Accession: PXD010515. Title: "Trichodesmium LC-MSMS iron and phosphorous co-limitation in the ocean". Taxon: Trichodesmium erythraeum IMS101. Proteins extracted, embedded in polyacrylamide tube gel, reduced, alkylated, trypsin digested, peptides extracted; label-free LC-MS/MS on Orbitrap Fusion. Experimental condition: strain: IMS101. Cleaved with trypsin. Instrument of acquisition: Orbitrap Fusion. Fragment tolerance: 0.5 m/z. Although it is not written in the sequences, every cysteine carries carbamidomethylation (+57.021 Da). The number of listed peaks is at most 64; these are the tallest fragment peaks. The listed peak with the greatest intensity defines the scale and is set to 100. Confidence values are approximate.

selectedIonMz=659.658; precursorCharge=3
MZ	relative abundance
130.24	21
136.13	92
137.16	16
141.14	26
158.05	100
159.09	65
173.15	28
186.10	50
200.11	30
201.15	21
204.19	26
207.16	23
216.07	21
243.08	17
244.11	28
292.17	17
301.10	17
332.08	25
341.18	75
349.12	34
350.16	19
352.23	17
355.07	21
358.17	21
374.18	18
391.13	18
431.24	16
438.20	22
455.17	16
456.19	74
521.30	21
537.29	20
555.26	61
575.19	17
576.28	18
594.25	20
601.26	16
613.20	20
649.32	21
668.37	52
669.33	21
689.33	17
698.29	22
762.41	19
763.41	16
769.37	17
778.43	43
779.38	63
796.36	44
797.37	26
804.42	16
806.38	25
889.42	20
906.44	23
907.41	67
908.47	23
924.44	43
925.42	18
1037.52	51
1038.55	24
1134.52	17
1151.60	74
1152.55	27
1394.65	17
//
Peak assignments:
mz,ion
204.19,y2+ +GK
341.18,y3+ +H
456.19,y4+ +D
555.26,y5+ +V
668.37,y6+ +L
796.36,y7+ +Q
924.44,y8+ +Q
1037.52,y9+ +L
1151.60,y10+ +N
576.28,y10++
1394.65,y12+ +GW
698.29,y12++
186.10,b2+ +NA
349.12,b3+ +Y
438.20,y4-H2O+
537.29,y5-H2O+
778.43,y7-H2O+
779.38,y7-NH3+
906.44,y8-H2O+
1134.52,y10-NH3+
762.41,y13-H2O++
332.08,b3-NH3+
158.05,a2+
136.13,immonium Y
159.09,immonium W
797.37,y7+ isotope
925.42,y8+ isotope
1038.55,y9+ isotope
1152.55,y10+ isotope
Candidate: NAYSFGWNLQQLVDHGK (confidence 0.99)
Monoisotopic mass: 1975.9541 Da; Intensity explained: 62%; Bonds covered: 12 of 16; Source protein: Circadian clock oscillator protein KaiC (kaiC, Q10Y24); Residues: 86-102